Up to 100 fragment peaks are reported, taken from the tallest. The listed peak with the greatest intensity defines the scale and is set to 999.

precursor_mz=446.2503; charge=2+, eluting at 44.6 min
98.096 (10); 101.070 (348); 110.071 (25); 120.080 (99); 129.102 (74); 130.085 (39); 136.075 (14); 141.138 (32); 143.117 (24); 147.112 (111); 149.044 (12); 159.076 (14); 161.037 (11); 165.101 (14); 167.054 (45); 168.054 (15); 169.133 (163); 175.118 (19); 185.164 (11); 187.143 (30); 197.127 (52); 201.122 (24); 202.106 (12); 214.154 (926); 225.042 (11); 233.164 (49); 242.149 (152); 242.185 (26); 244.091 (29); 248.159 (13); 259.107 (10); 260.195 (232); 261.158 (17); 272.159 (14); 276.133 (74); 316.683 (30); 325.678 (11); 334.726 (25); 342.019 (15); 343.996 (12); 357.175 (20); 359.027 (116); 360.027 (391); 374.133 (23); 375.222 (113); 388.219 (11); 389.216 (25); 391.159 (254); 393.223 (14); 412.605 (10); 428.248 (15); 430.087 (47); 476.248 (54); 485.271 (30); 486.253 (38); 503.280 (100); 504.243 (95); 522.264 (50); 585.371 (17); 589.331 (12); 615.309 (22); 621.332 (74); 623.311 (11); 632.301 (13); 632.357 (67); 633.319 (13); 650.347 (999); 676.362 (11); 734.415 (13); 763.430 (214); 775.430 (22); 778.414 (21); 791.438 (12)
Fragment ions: 147.112 is y1 | 260.195 is y2 | 375.222 is y3 | 503.280 is y4 | 650.347 is y5 | 325.678 is y5^2+ | 763.430 is y6 | 242.149 is b2 | 389.216 is b3 | 632.301 is b5 | 129.102 is y1-H2O | 130.085 is y1-NH3 | 242.185 is y2-H2O | 485.271 is y4-H2O | 486.253 is y4-NH3 | 633.319 is y5-NH3 | 101.070 is a1 | 214.154 is a2 | 233.164 is int. LF-CO | 244.091 is int. QD | 261.158 is int. LF | 276.133 is int. FQ | 357.175 is int. QDI | 391.159 is int. FQD | 504.243 is int. LFQD | 120.080 is immonium F
Top candidate: (+57.02)-ALFQDIK (fairly confident)
Modified residues: carbamidomethylation on the N-terminus
Calculated monoisotopic mass: 890.4862 Da
Mass error: -0.1 ppm
Bonds covered: 6 of 6
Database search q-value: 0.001
Observed mass: 890.486 Da

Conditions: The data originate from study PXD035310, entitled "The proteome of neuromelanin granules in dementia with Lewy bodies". The sample originates from Homo sapiens. enzyme=trypsin. Acquisition details: instrument Orbitrap Fusion Lumos, fragmentation HCD.